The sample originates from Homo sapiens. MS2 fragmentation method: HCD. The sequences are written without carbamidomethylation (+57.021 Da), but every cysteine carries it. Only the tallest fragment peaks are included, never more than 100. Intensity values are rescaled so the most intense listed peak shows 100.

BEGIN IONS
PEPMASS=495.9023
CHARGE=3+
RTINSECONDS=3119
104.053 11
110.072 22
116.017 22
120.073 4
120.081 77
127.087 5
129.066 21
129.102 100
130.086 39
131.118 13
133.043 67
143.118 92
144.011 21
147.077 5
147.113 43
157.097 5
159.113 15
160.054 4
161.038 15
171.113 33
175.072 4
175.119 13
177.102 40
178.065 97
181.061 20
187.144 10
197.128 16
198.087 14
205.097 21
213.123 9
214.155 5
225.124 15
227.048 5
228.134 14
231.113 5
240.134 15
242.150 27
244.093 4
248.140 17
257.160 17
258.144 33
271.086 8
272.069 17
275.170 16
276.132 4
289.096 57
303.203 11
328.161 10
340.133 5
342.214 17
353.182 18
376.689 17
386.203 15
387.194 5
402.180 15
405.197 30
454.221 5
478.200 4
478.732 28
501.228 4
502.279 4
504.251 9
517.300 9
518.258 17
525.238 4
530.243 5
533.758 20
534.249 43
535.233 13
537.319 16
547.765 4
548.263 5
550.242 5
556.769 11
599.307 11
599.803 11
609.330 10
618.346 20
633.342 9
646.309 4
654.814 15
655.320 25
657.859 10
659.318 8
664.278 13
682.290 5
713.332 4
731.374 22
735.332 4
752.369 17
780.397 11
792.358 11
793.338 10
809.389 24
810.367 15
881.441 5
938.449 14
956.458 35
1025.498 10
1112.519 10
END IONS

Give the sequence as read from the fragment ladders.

Precursor record: m/z 495.9023 | charge 3+ | neutral mass 1484.685 Da.

Take water plus a proton (19.018) as the start and read the y series from the C-terminus:
y1 147.113: +128.095 = K
y2 275.170: +128.057 = Q
y4 518.258: +243.088 = a gap, perhaps D + Q, or E + N, or G + W
y5 655.320: +137.062 = H
y6 752.369: +97.049 = P
y7 809.389: +57.020 = G
y8 956.458: +147.069 = F
Between the last y ion and the whole peptide (MH+): 529.23 = an unread stretch

b ions in order from the N-terminus, measured from a proton (1.007):
b2 289.096: +288.089 = a gap, perhaps C(+57.02) + Q
b3 402.180: +113.084 = L/I
b4 530.243: +128.063 = Q

These steps get as far as {288.089}LQFGPH{243.088}QK, leaving the gaps open. Any L could be I.

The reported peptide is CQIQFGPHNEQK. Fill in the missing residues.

288.089 Da is C(cam)Q, whose residues add up to 288.089.
243.088 Da is NE, whose residues add up to 243.086.
Total: 1484.683 Da calculated, 1484.685 Da from the precursor.

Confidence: secure
Assignments: 129.102: y1-H2O, 120.081: imm. F, 133.043: a1, 289.096: b2, 534.249: y9-NH3 2+, 147.113: y1, 177.102: internal FG-CO, 130.086: y1-NH3, 956.458: y8, 258.144: y2-NH3, 405.197: y7 2+, 478.732: y8 2+, 242.150: internal QI, 655.320: y5, 809.389: y7, 110.072: imm. H, 205.097: internal FG, 533.758: y9-H2O 2+, 257.160: y2-H2O, 518.258: y4, 248.140: internal QF-CO, 272.069: b2-NH3, 376.689: y6 2+, 752.369: y6, 275.170: y2, 402.180: b3, 386.203: y3-H2O, 654.814: y11-NH3 2+, 938.449: y8-H2O, 599.803: y10 2+ M+1, 599.307: y10 2+, 792.358: y7-NH3, 328.161: y5 2+, 271.086: b2-H2O, 214.155: internal QI-CO, 530.243: b4, 244.093: internal NE, 501.228: y4-NH3, 276.132: internal QF